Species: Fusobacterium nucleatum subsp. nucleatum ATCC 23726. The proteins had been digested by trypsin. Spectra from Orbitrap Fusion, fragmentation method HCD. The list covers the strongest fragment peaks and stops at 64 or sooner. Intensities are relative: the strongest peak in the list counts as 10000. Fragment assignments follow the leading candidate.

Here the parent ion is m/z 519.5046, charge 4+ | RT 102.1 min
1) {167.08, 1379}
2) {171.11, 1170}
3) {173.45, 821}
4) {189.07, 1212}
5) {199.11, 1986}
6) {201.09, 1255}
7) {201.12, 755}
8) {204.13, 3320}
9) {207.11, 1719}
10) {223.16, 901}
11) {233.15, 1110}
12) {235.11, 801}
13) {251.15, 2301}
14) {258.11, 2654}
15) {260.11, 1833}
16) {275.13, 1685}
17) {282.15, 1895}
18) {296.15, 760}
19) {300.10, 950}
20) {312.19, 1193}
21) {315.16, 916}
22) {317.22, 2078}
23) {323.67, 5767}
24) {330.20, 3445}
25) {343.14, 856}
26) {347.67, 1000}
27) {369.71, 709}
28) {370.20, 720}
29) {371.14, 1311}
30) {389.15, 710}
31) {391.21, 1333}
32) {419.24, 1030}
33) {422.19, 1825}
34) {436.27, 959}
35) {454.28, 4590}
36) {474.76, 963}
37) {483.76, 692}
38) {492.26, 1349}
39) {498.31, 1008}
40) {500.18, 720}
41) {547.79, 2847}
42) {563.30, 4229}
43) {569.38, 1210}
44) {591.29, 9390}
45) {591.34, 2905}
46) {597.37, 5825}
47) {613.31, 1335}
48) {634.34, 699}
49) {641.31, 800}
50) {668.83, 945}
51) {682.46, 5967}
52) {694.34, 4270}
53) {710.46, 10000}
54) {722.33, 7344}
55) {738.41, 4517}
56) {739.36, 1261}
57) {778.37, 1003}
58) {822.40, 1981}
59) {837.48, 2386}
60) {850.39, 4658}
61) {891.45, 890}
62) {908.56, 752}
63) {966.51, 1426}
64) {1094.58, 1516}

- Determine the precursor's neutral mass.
  2073.989 Da, obtained as 4 × (m/z − 1.00728).

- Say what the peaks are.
  204.13  y(2) +GK
317.22  y(3) +L
454.28  y(4) +H
591.34  y(5) +H
738.41  y(6) +F
369.71  y(6)(2+)
837.48  y(7) +V
419.24  y(7)(2+)
966.51  y(8) +E
483.76  y(8)(2+)
1094.58  y(10) +GA
547.79  y(10)(2+)
613.31  y(11)(2+) +M
235.11  b(2) +SF
391.21  b(3) +R
591.29  b(5) +EA
296.15  b(5)(2+)
722.33  b(6) +M
850.39  b(7) +Q
436.27  y(4)-18
474.76  y(8)-18(2+)
668.83  y(12)-17(2+)
207.11  a(2)
563.30  a(5)
694.34  a(6)
822.40  a(7)
171.11  int(LG)
189.07  int(MG)
201.09  int(EA)
223.16  int(HL-28)
251.15  int(HL)
258.11  int(GAE)
260.11  int(MQ)
275.13  int(HH)
389.15  int(MGAE)
422.19  int(FHH)

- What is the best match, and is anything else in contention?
  1. SFREAMQMGAEVFHHLGK 0.99
Probable co-eluting peptide: RVEIVIPTI [z=2] - y(2) 233.15, y(3) 330.20, b(4) 498.31, b(5) 597.37, b(6) 710.46, b(8) 908.56